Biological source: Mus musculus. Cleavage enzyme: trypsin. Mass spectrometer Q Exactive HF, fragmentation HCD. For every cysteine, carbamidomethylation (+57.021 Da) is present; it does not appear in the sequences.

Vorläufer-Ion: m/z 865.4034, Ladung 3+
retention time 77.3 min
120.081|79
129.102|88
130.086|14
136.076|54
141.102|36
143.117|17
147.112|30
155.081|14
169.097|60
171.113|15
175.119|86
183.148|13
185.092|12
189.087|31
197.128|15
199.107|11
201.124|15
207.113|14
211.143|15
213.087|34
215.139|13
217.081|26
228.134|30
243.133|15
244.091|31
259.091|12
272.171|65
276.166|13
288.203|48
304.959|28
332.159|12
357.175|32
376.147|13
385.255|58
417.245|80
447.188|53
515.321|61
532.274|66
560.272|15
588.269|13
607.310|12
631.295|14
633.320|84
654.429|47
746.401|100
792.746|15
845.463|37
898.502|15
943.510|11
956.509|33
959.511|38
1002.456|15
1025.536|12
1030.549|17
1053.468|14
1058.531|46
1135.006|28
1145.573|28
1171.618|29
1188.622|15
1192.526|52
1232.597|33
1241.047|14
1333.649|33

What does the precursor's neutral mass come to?
2593.188 Da, from (m/z − 1.00728) × 3.

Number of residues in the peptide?
A total of 24 residues.

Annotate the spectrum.
175.119 y1 | 288.203 y2 | 417.245 y3 | 532.274 y4 | 633.320 y5 | 746.401 y6 | 845.463 y7 | 959.511 y8 | 1030.549 y9 | 1145.573 y10 | 1232.597 y11 | 1333.649 y12 | 1241.047 y23++ | 228.134 b2 | 357.175 b3

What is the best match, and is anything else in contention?
LNEDMACSVAGITSDANVLTN[+0.9840]ELR 0.99